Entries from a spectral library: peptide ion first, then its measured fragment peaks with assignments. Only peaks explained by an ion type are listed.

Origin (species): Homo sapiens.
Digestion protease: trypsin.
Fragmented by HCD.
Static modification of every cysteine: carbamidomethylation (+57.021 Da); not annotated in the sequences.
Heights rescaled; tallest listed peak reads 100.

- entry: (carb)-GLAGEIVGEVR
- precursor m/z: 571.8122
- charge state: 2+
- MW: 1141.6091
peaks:
84.045, 2 imm(E-18); 86.097, 100 imm(L/I); 101.035, 2 b1;
101.071, 5 int(AG-28); 102.056, 7 imm(E); 129.066, 2 int(AG);
158.093, 3 y1-17; 175.119, 23 y1; 186.123, 13 a2;
187.071, 7 int(GE); 214.119, 79 b2; 257.160, 7 a3;
258.108, 11 int(AGE); 274.187, 30 y2; 285.156, 43 b3;
300.156, 3 int(GEI); 342.177, 22 b4; 371.192, 2 int(LAGE);
443.227, 2 y4-17; 460.252, 26 y4; 471.221, 10 b5;
559.320, 32 y5; 672.403, 26 y6; 858.468, 44 y8;
929.503, 18 y9
//
Chance of being right: 99%

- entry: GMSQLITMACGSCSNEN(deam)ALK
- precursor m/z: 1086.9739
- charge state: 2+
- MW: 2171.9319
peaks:
147.113, 15 y1; 161.074, 18 a2; 189.069, 22 b2;
198.087, 14 int(SQ-18); 216.098, 66 int(SQ); 329.182, 29 int(SQL);
331.234, 26 y3; 386.148, 25 b4-18; 404.158, 32 b4;
446.259, 49 y4; 489.248, 31 a5; 499.231, 17 b5-18;
500.219, 34 b5-17; 517.243, 37 b5; 575.300, 15 y5;
689.341, 20 y6; 776.371, 19 y7; 1023.430, 17 y9;
1080.459, 51 y10; 1240.492, 63 y11; 1311.530, 100 y12;
1442.568, 64 y13; 1543.615, 98 y14; 1656.701, 46 y15
//
Chance of being right: 99%

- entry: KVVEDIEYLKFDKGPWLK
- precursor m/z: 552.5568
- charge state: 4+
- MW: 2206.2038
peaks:
102.055, 27 imm(E); 120.081, 42 imm(F); 129.102, 100 y1-18;
130.086, 14 y1-17; 136.076, 39 imm(Y); 147.113, 20 y1;
554.281, 12 b5-17; 559.822, 14 y9^2; 571.307, 42 b5;
600.347, 14 y5; 616.364, 9 y10^2; 684.393, 14 b6;
697.895, 31 y11^2; 762.419, 27 y12^2; 876.474, 10 y14^2;
876.968, 14 y14^2 M+1; 940.997, 13 y15^2; 941.492, 18 y15^2 M+1;
990.537, 24 y8
//
Chance of being right: 99%